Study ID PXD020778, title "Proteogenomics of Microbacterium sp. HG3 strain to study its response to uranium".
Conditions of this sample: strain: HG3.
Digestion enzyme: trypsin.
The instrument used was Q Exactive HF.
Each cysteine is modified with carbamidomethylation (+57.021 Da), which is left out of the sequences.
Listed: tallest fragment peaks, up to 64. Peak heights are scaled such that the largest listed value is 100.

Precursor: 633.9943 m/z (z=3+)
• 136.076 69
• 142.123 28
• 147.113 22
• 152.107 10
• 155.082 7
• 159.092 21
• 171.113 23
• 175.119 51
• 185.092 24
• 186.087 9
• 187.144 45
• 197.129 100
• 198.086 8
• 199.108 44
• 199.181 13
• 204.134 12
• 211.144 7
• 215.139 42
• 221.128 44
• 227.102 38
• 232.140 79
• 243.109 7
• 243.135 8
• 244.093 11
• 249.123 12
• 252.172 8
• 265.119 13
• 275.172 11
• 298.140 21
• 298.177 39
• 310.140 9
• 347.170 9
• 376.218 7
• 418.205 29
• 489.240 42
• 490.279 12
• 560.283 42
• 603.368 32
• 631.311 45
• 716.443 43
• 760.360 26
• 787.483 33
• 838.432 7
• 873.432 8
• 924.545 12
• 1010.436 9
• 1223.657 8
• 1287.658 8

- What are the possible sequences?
  LTTPEASEM(ox)HALLALMR
Probability: 0.99

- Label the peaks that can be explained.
  b_2-H2O+ 197.129; y_1+ 175.119; a_2+ 187.144; y_6+ 716.443; b_2+ 215.139; b_3-H2O+ 298.177; y_7+ 787.483; y_5+ 603.368; int. PEA 298.140; y_8+ 924.545; y_4+ 490.279; y_11+ 1287.658; y_11-CH4SO+ 1223.657